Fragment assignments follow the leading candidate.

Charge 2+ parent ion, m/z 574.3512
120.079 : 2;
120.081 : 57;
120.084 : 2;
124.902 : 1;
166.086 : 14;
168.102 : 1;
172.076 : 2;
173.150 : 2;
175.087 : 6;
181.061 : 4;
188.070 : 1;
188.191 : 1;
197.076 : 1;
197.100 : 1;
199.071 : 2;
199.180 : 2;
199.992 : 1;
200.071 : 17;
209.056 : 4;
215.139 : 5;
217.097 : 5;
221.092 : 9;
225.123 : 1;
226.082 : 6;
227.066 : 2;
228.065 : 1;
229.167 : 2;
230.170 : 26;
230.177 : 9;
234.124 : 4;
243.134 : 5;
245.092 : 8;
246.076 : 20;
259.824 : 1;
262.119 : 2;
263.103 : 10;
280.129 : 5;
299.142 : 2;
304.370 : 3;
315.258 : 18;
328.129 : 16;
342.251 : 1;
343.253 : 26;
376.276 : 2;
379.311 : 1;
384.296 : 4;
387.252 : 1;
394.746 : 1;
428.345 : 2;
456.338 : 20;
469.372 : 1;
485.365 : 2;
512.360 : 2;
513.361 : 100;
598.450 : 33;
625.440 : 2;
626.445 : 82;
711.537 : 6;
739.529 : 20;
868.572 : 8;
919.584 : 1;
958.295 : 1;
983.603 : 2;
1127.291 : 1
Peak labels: 166.086 (y1), 280.129 (y2), 343.253 (b1), 456.338 (b2), 513.361 (b3), 626.445 (b4), 739.529 (b5), 868.572 (b6), 262.119 (y2-H2O), 263.103 (y2-NH3), 315.258 (a1), 428.345 (a2), 485.365 (a3), 598.450 (a4), 711.537 (a5), 215.139 (int(LE-CO)), 225.123 (int(LE-H2O)), 243.134 (int(LE)), 120.081 (Imm-F), 230.170 (tag ion)
Potential peptides: {"[+229.1629]-ILGLLENF": "99%"}
PTMs: a TMT 6/10/11-plex tag on the N-terminus
Molecular formula: C52[13C]4H91N10[15N]O14
Monoisotopic mass: 1146.6852 Da
Error: +2.3 ppm
Matched intensity: 73%
Bond coverage: 7 of 7
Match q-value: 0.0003
Taxon: Homo sapiens
Precursor neutral mass: 1146.688 Da

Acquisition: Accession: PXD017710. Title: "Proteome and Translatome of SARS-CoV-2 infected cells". In terms of species, the sample is from Homo sapiens. Proteins were subjected to digestion with trypsin. Precursors were fragmented using HCD; instrument: Q Exactive HF.